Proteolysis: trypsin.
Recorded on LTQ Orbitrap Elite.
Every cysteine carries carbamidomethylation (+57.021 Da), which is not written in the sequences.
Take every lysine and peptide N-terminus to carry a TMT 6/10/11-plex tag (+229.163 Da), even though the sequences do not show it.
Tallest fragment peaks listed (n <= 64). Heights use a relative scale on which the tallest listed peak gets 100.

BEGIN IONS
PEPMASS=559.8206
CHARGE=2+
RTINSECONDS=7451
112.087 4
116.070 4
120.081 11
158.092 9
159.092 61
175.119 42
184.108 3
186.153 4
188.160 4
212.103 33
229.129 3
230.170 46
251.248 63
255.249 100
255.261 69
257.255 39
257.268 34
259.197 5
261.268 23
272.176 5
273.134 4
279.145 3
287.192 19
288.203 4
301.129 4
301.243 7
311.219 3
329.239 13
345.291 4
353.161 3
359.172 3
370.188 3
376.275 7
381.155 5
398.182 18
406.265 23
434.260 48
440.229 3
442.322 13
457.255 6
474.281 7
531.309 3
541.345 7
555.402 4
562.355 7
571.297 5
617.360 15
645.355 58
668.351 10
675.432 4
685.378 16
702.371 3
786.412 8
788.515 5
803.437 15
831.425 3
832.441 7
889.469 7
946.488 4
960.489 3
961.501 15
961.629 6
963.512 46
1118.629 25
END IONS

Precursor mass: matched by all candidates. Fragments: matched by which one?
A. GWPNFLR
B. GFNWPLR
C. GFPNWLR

Candidate C. The b and y ion matches total 5 for A, 7 for B and 10 for C.

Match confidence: almost certain
Annotated peaks: 159.092 immonium W, 645.355 b4+, 434.260 b2+, 230.170 intact tag, 175.119 y1+, 1118.629 precursor+, 406.265 a2+, 287.192 b1+, 398.182 internal PNW, 685.378 y5+, 617.360 a4+, 803.437 a5+, 120.081 immonium F, 668.351 y5-NH3+, 158.092 y1-NH3+, 832.441 y6+, 474.281 y3+, 457.255 y3-NH3+, 571.297 y4-NH3+, 259.197 a1+, 288.203 y2+, 112.087 immonium R-NH3, 831.425 b5+, 359.172 internal FPN, 531.309 b3+